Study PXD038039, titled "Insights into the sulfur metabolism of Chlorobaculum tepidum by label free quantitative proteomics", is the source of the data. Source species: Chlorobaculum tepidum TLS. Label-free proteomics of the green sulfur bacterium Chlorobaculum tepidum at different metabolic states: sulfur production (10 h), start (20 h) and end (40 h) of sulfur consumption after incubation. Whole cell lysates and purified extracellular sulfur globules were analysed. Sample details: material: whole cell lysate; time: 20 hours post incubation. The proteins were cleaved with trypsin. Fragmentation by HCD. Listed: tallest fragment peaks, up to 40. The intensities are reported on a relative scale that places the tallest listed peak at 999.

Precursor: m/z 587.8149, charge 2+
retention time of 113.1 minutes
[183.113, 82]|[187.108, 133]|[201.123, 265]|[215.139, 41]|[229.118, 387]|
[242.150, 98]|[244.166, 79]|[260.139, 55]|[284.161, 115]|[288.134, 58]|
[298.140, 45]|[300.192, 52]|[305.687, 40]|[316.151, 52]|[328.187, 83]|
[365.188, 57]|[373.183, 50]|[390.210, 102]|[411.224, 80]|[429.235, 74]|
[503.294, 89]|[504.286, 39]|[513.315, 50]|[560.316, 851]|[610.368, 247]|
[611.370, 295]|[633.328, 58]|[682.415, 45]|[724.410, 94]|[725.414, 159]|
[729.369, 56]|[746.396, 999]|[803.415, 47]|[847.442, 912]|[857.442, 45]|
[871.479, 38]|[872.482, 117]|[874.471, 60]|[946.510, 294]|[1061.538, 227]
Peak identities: 390.210 -> y3+ | 503.294 -> y4+ | 560.316 -> y5+ | 746.396 -> y6+ | 847.442 -> y7+ | 946.510 -> y8+ | 1061.538 -> y9+ | 229.118 -> b2+ | 328.187 -> b3+ | 429.235 -> b4+ | 373.183 -> y3-NH3+ | 729.369 -> y6-NH3+ | 365.188 -> y6-NH3++ | 411.224 -> b4-H2O+ | 201.123 -> a2+ | 300.192 -> a3+ | 260.139 -> internal-TW-CO | 288.134 -> internal-TW | 298.140 -> internal-DVT-H2O | 316.151 -> internal-DVT
Possible identities:
1. LDVTWGINTR	99%
Source protein: Magnesium-protoporphyrin IX monomethyl ester oxidative cyclase, 66 kDa subunit (bchE, H2VFK1)
Location: 271-280
Species: Chlorobaculum tepidum
Measured neutral mass: 1173.615 Da
Order not fixed by the main ion series: N8-R10
Apparently also in the isolation window: STLFNPPAGLR/2 at m/z 586.82, with 513.315 -> y5+ | 610.368 -> y6+ | 724.410 -> y7+ | 871.479 -> y8+